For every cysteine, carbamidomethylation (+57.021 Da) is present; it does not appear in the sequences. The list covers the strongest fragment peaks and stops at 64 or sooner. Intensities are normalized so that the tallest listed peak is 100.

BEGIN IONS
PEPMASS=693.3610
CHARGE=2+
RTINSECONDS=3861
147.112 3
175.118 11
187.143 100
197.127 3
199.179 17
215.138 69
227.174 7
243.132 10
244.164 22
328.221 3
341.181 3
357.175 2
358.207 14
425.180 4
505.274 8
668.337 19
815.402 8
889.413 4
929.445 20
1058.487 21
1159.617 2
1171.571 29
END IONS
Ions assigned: y1+ 147.112, y2+ 244.164, y3+ 358.207, y4+ 505.274, y5+ 668.337, y6+ 815.402, y7+ 929.445, y8+ 1058.487, y9+ 1171.571, b2+ 215.138, b3+ 328.221, y3-NH3+ 341.181, b2-H2O+ 197.127, a2+ 187.143, int. LI-CO 199.179, int. LI 227.174, int. IE 243.132, int. IEN 357.175, int. NFY 425.180
Best hit: TLIENFYFNPK
Confidence in the match: tentative, 50%
Alternative assignments: TLLENFYFNPK (tentative, 50%)
Precursor neutral mass: 1384.707 Da

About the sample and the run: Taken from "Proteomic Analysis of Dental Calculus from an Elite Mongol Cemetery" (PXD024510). The sample: organism: Homo sapiens; material: dental calculus (archaeological); extract: SP3 protein extraction, trypsin digest. The sample was digested using trypsin. Instrument used: Q Exactive.